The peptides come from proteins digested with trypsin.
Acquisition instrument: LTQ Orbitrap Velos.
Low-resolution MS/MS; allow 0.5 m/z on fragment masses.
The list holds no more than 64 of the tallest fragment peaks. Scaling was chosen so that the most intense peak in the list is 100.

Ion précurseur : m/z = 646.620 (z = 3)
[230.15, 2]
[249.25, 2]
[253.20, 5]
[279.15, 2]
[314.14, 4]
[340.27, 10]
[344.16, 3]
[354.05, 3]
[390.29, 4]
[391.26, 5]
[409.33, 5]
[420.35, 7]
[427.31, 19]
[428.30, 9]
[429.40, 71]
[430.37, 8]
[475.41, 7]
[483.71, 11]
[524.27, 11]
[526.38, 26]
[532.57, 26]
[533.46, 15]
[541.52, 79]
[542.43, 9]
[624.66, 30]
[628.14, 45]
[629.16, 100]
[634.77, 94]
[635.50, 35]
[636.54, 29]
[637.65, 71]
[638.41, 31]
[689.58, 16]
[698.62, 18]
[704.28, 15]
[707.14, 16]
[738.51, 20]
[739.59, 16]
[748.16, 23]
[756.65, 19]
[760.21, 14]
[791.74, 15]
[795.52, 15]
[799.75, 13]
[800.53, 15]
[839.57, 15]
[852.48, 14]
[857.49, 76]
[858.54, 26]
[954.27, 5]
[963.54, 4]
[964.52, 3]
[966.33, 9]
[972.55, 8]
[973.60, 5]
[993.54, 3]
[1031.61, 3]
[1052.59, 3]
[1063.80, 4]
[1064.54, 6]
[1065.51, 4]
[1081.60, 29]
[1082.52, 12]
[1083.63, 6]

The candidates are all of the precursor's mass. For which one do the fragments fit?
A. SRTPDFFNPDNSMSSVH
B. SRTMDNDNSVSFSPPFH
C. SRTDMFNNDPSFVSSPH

Best fit: C

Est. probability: 0.99
Matched peaks: 541.52 = b9++, 857.49 = y8, 429.40 = y8++, 1081.60 = b9, 526.38 = y5, 858.54 = y8 isotope, 738.51 = b6, 756.65 = b13++, 427.31 = y4, 707.14 = b12++, 852.48 = b7, 1082.52 = b9 isotope, 483.71 = b8++, 340.27 = y3, 972.55 = y9, 420.35 = y8-H2O++, 1064.54 = b9-NH3, 253.20 = y2, 409.33 = y4-H2O, 973.60 = y9 isotope, 1065.51 = b9-NH3 isotope